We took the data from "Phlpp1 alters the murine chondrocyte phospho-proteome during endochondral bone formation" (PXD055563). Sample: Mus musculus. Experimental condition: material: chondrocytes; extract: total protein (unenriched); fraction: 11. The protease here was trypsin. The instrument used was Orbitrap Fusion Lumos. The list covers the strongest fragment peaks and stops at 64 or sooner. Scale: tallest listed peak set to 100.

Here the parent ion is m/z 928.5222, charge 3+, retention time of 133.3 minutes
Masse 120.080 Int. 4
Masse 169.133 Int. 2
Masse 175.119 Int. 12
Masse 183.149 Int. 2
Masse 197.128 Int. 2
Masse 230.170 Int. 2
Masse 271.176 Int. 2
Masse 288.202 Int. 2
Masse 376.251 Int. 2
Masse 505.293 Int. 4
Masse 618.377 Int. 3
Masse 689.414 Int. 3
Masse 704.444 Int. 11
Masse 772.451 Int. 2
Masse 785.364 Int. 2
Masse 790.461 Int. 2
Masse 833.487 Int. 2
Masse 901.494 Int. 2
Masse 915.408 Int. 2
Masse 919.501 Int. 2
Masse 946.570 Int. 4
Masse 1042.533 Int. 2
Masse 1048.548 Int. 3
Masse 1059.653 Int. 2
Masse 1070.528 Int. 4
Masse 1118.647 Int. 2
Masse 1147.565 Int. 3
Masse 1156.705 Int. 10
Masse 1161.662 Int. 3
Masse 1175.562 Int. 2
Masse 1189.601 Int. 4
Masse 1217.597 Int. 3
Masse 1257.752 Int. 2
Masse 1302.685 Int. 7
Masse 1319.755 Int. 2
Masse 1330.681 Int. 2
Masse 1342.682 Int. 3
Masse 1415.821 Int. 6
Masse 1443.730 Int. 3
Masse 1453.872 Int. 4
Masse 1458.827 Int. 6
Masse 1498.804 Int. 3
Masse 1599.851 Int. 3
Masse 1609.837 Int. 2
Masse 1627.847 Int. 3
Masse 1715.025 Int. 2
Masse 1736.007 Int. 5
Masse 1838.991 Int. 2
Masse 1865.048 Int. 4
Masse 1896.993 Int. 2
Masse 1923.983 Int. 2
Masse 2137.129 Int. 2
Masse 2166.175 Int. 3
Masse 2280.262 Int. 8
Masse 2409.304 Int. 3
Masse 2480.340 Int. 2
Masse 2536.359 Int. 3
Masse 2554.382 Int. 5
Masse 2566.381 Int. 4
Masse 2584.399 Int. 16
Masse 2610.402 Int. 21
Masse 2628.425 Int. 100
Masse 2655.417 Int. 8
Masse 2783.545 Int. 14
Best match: (+304.21)-AELATEEFLPVTPILEGFVILR with a sodium ion in place of a proton (+21.982 Da); the site is not settled
Reliability: 90%
Species: Mus musculus | Measured neutral mass: 2782.545 Da
Fragment matches: immonium F = 120.080; y1 = 175.119; y2-NH3 = 271.176; y2 = 288.202; b1 = 376.251; b2 = 505.293; b3 = 618.377; b4 = 689.414; y6 = 704.444; b5-H2O = 772.451; b5 = 790.461; y7 = 833.487; b6-H2O = 901.494; b6 = 919.501; y8 = 946.570; a7 = 1042.533; y9 = 1059.653; b7 = 1070.528; y10 = 1156.705; a8 = 1189.601; b8 = 1217.597; y11 = 1257.752; a9 = 1302.685; b9 = 1330.681; y13 = 1453.872; a12 = 1599.851; b12-H2O = 1609.837; b12 = 1627.847; y16 = 1865.048; b17 = 2137.129; y19 = 2166.175; precursor = 2783.545